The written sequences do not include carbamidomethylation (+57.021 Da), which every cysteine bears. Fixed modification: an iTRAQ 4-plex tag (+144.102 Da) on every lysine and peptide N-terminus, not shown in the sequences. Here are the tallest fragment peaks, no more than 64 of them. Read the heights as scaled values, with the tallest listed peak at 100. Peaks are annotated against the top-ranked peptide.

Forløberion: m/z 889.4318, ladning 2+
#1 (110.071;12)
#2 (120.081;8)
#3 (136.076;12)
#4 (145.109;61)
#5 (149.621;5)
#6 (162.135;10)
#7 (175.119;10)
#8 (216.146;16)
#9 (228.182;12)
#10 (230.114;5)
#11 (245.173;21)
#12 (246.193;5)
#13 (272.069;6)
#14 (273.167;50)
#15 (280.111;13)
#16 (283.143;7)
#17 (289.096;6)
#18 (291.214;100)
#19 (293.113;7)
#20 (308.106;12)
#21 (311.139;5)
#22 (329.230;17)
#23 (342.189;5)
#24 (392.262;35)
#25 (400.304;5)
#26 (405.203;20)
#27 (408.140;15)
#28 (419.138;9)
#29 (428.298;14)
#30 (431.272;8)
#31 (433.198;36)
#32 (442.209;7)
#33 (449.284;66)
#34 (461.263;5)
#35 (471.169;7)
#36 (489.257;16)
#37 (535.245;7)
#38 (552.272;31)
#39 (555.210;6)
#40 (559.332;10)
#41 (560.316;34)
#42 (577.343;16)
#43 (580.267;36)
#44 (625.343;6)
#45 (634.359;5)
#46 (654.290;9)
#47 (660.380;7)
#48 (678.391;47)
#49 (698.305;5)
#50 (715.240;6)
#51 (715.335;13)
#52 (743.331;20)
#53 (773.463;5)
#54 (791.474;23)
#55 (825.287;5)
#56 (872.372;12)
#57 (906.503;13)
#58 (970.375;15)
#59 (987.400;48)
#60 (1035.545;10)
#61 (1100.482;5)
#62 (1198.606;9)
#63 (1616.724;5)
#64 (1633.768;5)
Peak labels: y1 291.21 | y2 392.26 | y3 449.28 | y4 577.34 | y5 678.39 | y6 791.47 | y7 906.50 | y8 1035.55 | y9 1198.61 | b1 273.17 | b2 433.20 | b3 580.27 | b4 743.33 | b5 872.37 | b6 987.40 | b7 1100.48 | y3-H2O 431.27 | y4-H2O 559.33 | y4-NH3 560.32 | y5-H2O 660.38 | y6-H2O 773.46 | b6-NH3 970.38 | a1 245.17 | a2 405.20 | a3 552.27 | a4 715.34 | internal-TQ 230.11 | internal-CF-CO 280.11 | internal-FY-CO 283.14 | internal-YE 293.11 | internal-CF 308.11 | internal-FY 311.14 | internal-YED 408.14 | internal-CFY 471.17 | internal-FYED 555.21 | F immonium 120.08 | Y immonium 136.08 | tag ion 145.11
Call: QCFYEDITQGTK (prob. 0.99)
Molecular formula: C72[13C]6H120N18[15N]2O25S; Share of listed intensity explained: 80%; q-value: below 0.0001; Source protein: Transmembrane emp24 domain-containing protein 7 (Tmed7, D3YZZ5); Organism: Mus musculus; Precursor neutral mass: 1776.849 Da; Order not shown by the fragments: none

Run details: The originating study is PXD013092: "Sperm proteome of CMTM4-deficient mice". The origin of the sample is Mus musculus. Sample details: material: sperm; itraq mix: Cmtm4 knockout and wild type. The sample was digested using trypsin. Source instrument: Q Exactive.